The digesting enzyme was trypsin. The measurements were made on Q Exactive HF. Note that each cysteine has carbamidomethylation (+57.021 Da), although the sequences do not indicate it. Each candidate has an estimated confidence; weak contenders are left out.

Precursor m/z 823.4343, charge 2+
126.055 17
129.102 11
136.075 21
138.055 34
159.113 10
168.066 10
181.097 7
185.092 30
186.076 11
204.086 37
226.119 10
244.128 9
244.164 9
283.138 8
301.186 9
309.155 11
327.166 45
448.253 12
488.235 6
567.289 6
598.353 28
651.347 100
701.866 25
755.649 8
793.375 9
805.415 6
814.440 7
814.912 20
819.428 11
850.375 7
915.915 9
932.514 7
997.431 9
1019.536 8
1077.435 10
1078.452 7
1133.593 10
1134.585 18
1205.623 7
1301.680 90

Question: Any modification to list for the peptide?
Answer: No, there is none to report.

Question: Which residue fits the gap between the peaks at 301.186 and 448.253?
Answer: The difference is 147.067, which corresponds to phenylalanine (F), residue mass 147.068.

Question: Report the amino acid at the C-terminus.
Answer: Lysine, K.

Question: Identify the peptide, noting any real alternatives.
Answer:
* AATATPNSLNKEFGPK	0.85
* AATTAPNSLNKEFGPK	0.15

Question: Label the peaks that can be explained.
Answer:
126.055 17 ?
129.102 11 y1-H2O
136.075 21 ?
138.055 34 ?
159.113 10 ?
168.066 10 ?
181.097 7 ?
185.092 30 ?
186.076 11 ?
204.086 37 ?
226.119 10 b3-H2O
244.128 9 b3
244.164 9 y2
283.138 8 ?
301.186 9 y3
309.155 11 ?
327.166 45 ?
448.253 12 y4
488.235 6 ?
567.289 6 ?
598.353 28 ?
651.347 100 ?
701.866 25 y13²⁺
755.649 8 ?
793.375 9 ?
805.415 6 ?
814.440 7 ?
814.912 20 precursor-NH3²⁺
819.428 11 y7
850.375 7 ?
915.915 9 ?
932.514 7 y8
997.431 9 ?
1019.536 8 ?
1077.435 10 ?
1078.452 7 ?
1133.593 10 y10
1134.585 18 ?
1205.623 7 ?
1301.680 90 ?